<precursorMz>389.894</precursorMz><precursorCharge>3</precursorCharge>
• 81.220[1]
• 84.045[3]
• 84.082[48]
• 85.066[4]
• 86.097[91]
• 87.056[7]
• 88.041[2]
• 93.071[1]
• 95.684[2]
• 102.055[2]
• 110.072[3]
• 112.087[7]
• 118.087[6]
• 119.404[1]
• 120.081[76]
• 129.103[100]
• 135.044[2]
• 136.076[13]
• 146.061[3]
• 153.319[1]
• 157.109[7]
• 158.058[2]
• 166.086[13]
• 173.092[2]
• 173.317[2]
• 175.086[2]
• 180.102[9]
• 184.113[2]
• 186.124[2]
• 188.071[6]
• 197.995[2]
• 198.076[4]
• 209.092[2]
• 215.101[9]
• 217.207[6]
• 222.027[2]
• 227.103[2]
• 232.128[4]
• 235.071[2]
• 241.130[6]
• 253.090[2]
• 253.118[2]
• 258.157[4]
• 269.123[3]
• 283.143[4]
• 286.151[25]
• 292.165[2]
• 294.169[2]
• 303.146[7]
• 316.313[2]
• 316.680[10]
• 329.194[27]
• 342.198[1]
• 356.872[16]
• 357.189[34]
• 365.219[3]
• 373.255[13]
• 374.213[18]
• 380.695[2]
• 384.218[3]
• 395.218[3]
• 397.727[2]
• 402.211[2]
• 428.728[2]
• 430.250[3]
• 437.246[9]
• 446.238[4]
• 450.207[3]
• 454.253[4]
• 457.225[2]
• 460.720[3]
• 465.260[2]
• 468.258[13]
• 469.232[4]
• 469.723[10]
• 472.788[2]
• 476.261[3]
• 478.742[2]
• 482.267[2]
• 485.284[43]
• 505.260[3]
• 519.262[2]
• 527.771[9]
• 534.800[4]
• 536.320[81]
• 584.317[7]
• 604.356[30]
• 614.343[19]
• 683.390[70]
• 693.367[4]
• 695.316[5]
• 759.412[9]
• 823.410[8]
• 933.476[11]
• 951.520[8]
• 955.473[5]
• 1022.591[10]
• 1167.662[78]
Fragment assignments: 118.087 is y1 +V, 373.255 is y3 +RV, 536.320 is y4 +Y, 683.390 is y5 +F, 342.198 is y5++, 286.151 is b2 +RE, 357.189 is b3 +A, 485.284 is b4 +K, 316.680 is b5++ +F, 951.520 is b7 +YR, 476.261 is b7++, 269.123 is b2-NH3, 468.258 is b4-NH3, 614.343 is b5-H2O, 258.157 is a2, 329.194 is a3, 384.218 is precursor-NH3+++, 1167.662 is precursor, 84.045 is imm(E-H2O), 84.082 is imm(K-NH3), 102.055 is imm(E), 112.087 is imm(R-NH3), 120.081 is imm(F), 136.076 is imm(Y)
Peptide call: REAKFYRVV 99%
Molecular formula: C54H86N16O13
Theoretical neutral mass: 1166.6560 Da
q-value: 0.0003
Taxon: Homo sapiens
Order not fixed by the main ion series: R1-E2

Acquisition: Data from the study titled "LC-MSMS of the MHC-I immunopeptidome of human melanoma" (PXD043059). The sample derives from Homo sapiens. Recorded for this sample: extract: MHC class I immunoprecipitated peptides. These peptides were analyzed without prior protease digestion. Acquisition instrument: orbitrap.